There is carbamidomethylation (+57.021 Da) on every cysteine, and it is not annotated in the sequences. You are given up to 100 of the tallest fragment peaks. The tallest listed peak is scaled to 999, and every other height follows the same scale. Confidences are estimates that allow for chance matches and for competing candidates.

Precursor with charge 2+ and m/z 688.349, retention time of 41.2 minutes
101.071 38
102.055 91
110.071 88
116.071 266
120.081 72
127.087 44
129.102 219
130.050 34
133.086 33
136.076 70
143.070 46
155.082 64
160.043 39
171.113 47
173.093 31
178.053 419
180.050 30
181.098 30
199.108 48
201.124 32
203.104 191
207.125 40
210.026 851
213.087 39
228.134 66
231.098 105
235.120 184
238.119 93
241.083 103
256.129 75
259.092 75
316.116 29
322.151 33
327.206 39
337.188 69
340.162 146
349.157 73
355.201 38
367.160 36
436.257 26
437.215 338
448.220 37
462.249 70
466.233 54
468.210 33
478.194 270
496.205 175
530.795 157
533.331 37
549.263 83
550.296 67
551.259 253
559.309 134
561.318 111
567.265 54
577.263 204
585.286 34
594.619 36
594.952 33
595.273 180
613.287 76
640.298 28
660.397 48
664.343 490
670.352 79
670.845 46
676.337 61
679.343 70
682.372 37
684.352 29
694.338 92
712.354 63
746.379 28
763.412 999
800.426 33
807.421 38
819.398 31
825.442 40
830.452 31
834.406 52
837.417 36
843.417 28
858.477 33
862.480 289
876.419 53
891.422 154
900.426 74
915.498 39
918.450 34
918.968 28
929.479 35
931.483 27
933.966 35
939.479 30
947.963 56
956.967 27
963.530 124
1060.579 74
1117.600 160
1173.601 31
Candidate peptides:
1) EEGPTVVLNPHPS	99%
Monoisotopic mass: 1374.6779 Da
Matched intensity: 56%
Bonds covered: 10 of 12
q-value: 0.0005
Protein: Chromogranin-A (CHGA, P10645)
Taxon: Homo sapiens
Neutral mass: 1374.683 Da
Residues the ladder does not order: P12-S13
Interpreted peaks: 102.055 a1, 110.071 imm(H), 127.087 internal GP-CO, 155.082 internal GP, 171.113 internal PT-CO, 181.098 internal PT-H2O, 199.108 internal PT, 201.124 internal TV, 203.104 y2, 207.125 internal PH-CO, 228.134 internal LN, 231.098 a2, 235.120 internal PH, 238.119 internal GPT-H2O, 241.083 b2-H2O, 256.129 internal GPT, 259.092 b2, 316.116 b3, 322.151 y3-H2O, 327.206 internal VLN, 340.162 y3, 355.201 internal GPTV, 437.215 y4, 462.249 internal LNPH, 496.205 b5-H2O, 530.795 y10++, 550.296 y11-H2O++, 551.259 y5, 559.309 y11++, 585.286 a6, 595.273 b6-H2O, 613.287 b6, 664.343 y6, 679.343 p-H2O++, 694.338 b7-H2O, 712.354 b7, 746.379 y7-NH3, 763.412 y7, 807.421 b8-H2O, 825.442 b8, 862.480 y8, 939.479 b9, 963.530 y9, 1060.579 y10, 1117.600 y11, 1173.601 b11

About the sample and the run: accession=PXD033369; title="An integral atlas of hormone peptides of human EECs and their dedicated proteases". The sample was prepared from Homo sapiens. Human ileum-derived organoids with doxycycline-inducible NEUROG3 were differentiated into enteroendocrine cells to study prohormone processing. CRISPR-Cas9 knockouts of hormone-processing proteases (PCSK1, PCSK2, PCSK1/PCSK2, CPE, CPB1 and others) were compared with parental and wild-type sibling clones by peptidomics of intracellular lysates and stimulated secretomes, in technical triplicates. Recorded for this sample: genotype: wild type. Sample preparation did not include digestion with a protease. The data come from Orbitrap Exploris 480.